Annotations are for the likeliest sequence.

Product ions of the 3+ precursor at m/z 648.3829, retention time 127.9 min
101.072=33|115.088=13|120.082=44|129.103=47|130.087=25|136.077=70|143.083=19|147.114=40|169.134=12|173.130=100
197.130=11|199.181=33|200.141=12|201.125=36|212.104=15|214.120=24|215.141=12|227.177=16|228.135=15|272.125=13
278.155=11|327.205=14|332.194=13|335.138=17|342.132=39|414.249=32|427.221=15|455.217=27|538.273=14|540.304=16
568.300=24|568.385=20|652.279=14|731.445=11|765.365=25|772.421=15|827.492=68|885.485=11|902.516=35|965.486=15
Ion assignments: 147.114 [y1], 827.492 [y7], 414.249 [y7++], 568.385 [b5], 731.445 [b6], 902.516 [b8], 129.103 [y1-H2O], 130.087 [y1-NH3], 885.485 [b8-NH3], 327.205 [int VNL], 335.138 [int YGN], 342.132 [int PED], 455.217 [int PEDI], 568.300 [int PEDIL], 136.077 [immonium Y]
Best hit: KVNLIYGNLTPEDILLK
How sure: 0.90
Formula: C90H151N21O26
Precursor mass error: +6.7 ppm
Explained intensity: 47%
Backbone bonds with an ion: 5 of 16
Taxon: Candida albicans
Measured neutral mass: 1942.127 Da
Residues whose order the peaks leave open: K1-I5, G7-N8, L9-T10, P11-L16

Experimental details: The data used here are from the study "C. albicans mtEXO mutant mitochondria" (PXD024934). Sample: Candida albicans. The sample: material: isolated mitochondria; extract: FASP trypsin digest. Digestion was done with trypsin. The instrument in this experiment was LTQ Orbitrap Elite; ions were fragmented by HCD.